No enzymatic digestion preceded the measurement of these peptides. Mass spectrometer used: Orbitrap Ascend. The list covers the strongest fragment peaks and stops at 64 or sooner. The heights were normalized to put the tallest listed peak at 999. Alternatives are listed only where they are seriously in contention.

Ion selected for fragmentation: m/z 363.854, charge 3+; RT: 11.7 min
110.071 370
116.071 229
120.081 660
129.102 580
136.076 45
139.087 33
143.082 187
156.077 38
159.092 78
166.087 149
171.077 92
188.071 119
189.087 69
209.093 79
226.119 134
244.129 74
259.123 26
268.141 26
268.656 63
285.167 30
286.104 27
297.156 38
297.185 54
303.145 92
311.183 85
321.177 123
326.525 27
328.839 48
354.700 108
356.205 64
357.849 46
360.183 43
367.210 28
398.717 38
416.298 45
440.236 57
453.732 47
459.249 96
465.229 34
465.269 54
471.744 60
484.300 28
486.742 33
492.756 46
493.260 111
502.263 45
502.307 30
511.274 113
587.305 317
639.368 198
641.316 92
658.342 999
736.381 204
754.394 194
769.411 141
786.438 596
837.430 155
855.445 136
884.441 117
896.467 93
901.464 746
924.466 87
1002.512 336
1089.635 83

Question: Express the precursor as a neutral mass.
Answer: Taking the proton mass 1.00728 off the m/z and then multiplying by 3 gives 1088.540 Da.

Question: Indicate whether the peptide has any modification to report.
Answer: No modifications to list.

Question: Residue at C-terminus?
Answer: Phenylalanine (F).

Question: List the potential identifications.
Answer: STDKAQRHF, 0.99

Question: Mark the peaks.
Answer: y5 658.34, y7 901.46, imm(F) 120.08, y6 786.44, imm(H) 110.07, y8 1002.51, y4 587.31, y1 166.09, y6-NH3 769.41, y7-NH3 884.44, int(AQRH) 493.26, y3 459.25, a8 896.47, y5-NH3 641.32, y2 303.15, b2-H2O 171.08, b8 924.47, int(DK) 244.13, b2 189.09, int(AQR) 356.21, b8-H2O^2 453.73, y8-H2O^2 492.76, parent-H2O^3 357.85, int(QR) 285.17, int(KAQR) 484.30, b3-H2O 286.10

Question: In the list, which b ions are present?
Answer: b2 and b8.

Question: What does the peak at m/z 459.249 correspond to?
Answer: For m/z 459.249, the assignment is y3: the last 3 residues (RHF), charge 1+.

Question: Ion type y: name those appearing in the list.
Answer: y1, y2, y3, y4, y5, y6, y7 and y8.